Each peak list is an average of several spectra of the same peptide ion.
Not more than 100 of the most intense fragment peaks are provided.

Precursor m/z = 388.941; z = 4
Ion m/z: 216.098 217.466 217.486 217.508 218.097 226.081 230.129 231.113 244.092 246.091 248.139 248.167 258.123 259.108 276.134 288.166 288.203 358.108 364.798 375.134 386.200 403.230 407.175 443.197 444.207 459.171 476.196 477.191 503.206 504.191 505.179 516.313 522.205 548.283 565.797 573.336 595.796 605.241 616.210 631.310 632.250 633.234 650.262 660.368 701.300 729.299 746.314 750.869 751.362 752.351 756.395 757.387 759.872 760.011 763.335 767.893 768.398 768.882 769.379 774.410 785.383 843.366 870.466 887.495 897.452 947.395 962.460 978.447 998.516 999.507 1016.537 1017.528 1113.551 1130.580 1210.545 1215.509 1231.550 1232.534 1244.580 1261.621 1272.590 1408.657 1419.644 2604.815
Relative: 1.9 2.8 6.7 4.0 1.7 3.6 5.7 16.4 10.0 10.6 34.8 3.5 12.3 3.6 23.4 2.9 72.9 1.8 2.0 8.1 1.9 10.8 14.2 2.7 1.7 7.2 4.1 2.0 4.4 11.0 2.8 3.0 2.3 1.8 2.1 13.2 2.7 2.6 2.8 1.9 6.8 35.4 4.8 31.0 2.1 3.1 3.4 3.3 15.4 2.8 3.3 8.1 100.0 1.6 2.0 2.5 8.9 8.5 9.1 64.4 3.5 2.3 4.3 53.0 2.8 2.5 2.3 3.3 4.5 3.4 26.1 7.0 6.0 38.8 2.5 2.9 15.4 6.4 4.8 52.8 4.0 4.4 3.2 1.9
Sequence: QFM[Oxidation]NELNSGLDLR
Est. probability: 99%
Chemical formula: C65H105N19O23S
Intensity explained: 49%
From protein: Cytidine deaminase (cdd, P0ABF6)
Protein's organism: Escherichia coli
Order not fixed by the main ion series: Q1-F2, L12-R13
Ions assigned:
  216.098 internal-NE-CO
  226.081 internal-NE-H2O
  244.092 internal-NE
  248.139 a2
  258.123 b2-H2O
  259.108 b2-NH3
  276.134 b2
  288.203 y2
  386.200 y3-NH3
  403.230 y3
  444.207 internal-ELNS
  516.313 y4
  565.797 y10 2+
  573.336 y5
  660.368 y6
  756.395 y7-H2O
  757.387 y7-NH3
  774.410 y7
  870.466 y8-NH3
  887.495 y8
  999.507 y9-NH3
  1016.537 y9
  1017.528 y9 iso1
  1113.551 y10-NH3
  1130.580 y10

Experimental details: Species: Escherichia coli. Method used for fragmentation: HCD.